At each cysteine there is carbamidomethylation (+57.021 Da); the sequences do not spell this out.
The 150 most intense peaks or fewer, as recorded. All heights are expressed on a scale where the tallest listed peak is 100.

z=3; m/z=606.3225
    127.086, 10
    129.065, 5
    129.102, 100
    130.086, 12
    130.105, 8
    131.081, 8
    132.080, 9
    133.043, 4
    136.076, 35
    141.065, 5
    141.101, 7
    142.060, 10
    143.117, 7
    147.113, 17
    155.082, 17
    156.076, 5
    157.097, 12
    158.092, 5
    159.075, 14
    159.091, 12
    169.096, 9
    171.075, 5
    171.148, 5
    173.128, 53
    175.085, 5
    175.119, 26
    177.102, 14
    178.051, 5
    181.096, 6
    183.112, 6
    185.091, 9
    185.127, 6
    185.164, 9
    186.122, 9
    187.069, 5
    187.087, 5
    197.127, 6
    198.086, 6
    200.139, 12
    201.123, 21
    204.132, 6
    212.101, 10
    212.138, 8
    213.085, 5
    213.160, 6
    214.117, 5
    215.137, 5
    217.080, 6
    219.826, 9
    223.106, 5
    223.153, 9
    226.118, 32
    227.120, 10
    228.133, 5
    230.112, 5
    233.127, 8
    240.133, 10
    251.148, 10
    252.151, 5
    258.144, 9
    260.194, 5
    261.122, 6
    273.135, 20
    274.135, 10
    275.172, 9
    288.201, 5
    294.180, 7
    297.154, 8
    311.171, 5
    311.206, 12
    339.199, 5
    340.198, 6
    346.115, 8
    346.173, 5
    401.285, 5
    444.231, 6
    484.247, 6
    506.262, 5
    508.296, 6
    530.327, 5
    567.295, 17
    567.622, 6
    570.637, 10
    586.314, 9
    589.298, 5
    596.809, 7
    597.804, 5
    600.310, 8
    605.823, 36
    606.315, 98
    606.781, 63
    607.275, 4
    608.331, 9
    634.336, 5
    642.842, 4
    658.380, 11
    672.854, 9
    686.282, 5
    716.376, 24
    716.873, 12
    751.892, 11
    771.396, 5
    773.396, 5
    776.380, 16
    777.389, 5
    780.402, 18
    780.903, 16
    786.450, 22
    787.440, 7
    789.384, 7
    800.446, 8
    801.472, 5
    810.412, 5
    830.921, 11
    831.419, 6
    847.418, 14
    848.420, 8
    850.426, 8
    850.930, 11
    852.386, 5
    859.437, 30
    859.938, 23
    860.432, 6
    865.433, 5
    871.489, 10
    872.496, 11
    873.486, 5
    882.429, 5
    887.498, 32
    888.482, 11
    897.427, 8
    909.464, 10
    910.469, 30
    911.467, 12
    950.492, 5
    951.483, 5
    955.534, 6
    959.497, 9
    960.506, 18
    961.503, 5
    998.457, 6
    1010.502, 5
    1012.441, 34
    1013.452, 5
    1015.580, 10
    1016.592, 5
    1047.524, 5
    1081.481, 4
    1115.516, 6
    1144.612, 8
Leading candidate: VGTGASEAEKTGAQELLR, probability 0.99
Mods: none; Chemical formula: C75H129N23O29; Calculated mass: 1815.9327 Da; Share of listed intensity explained: 36%; Cleavages seen: 16 of 17; Protein match: Gelsolin (GSN, P06396); Taxon: Homo sapiens; Precursor neutral mass: 1815.946 Da; Residues whose order the peaks leave open: G12-A13
Labelled peaks: 129.102 a2, 130.105 a2 iso1, 157.097 b2, 158.092 y1-NH3, 175.119 y1, 212.101 internal TGA-H2O, 230.112 internal TGA, 240.133 b3-H2O, 258.144 b3, 288.201 y2, 297.154 b4-H2O, 401.285 y3, 508.296 y9 2+, 530.327 y4, 600.310 precursor-H2O 3+, 606.315 precursor 3+, 608.331 y11 2+, 658.380 y5, 672.854 y12 2+, 716.376 y13 2+, 716.873 y13 2+ iso1, 751.892 y14 2+, 771.396 y15-H2O 2+, 780.402 y15 2+, 780.903 y15 2+ iso1, 786.450 y7, 830.921 y16 2+, 831.419 y16 2+ iso1, 850.426 y17-H2O 2+, 850.930 y17-NH3 2+, 859.437 y17 2+, 859.938 y17 2+ iso1, 860.432 y17 2+ iso2, 887.498 y8, 1015.580 y9, 1016.592 y9 iso1, 1144.612 y10

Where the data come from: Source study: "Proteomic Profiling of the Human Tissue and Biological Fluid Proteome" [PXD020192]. The specimen is from Homo sapiens. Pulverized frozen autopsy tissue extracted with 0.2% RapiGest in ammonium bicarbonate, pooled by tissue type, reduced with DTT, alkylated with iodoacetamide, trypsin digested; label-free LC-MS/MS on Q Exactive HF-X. Sample details: material: medulla oblongata; clinical group: normal. Enzyme used for proteolysis: trypsin. Precursor fragmentation: HCD.